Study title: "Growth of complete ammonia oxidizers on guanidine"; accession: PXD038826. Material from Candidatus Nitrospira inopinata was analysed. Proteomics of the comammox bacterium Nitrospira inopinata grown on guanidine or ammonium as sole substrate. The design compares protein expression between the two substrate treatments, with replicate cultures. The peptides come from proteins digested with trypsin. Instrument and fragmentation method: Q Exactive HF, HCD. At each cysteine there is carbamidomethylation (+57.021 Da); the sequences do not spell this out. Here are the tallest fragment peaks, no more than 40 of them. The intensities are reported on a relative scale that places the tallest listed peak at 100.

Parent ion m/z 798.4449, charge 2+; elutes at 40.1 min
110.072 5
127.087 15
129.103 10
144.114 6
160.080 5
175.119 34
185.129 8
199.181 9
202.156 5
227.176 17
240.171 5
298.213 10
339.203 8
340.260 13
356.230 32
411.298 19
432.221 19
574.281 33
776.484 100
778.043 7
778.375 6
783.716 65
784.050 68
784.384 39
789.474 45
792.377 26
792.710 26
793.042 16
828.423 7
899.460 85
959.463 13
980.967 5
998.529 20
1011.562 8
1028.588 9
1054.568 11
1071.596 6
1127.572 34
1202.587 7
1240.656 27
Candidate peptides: {"ALK[+43.0058]IEVPAEEVAQR": "40%", "something else": "60%"}
Peaks accounted for: 175.119 = y1 +R, 899.460 = y8, 998.529 = y9 +V, 1127.572 = y10 +E, 1240.656 = y11 +I, 185.129 = b2 +AL, 356.230 = b3 +K[+43.0058], 339.203 = b3-17